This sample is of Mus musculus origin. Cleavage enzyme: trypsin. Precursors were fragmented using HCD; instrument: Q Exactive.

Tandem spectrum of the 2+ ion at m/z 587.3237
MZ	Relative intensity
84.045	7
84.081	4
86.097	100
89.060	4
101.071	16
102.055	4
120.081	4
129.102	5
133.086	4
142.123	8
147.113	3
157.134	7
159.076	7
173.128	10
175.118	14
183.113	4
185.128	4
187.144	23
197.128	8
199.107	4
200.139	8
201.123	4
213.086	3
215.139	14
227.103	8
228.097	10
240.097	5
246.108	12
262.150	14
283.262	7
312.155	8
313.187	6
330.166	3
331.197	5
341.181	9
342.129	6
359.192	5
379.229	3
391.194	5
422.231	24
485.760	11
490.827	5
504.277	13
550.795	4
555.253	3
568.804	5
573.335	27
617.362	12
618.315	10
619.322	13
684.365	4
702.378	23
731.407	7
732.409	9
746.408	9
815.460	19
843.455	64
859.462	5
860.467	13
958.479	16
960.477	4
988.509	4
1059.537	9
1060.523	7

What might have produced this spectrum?
TGSLIEPTISR
Confidence in the match: confident

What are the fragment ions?
175.118 -> y1, 262.150 -> y2, 573.335 -> y5, 702.378 -> y6, 815.460 -> y7, 159.076 -> b2, 246.108 -> b3, 359.192 -> b4, 684.365 -> y6-H2O, 228.097 -> b3-H2O, 341.181 -> b4-H2O, 331.197 -> a4, 84.045 -> Imm-E-H2O, 86.097 -> Imm-L/I, 102.055 -> Imm-E
Likely co-fragmented peptide: LAQQLSENLR, 2+, precursor 586.33. Ions: 185.128 -> b2, 313.187 -> b3, 618.315 -> y5, 731.407 -> y6, 859.462 -> y7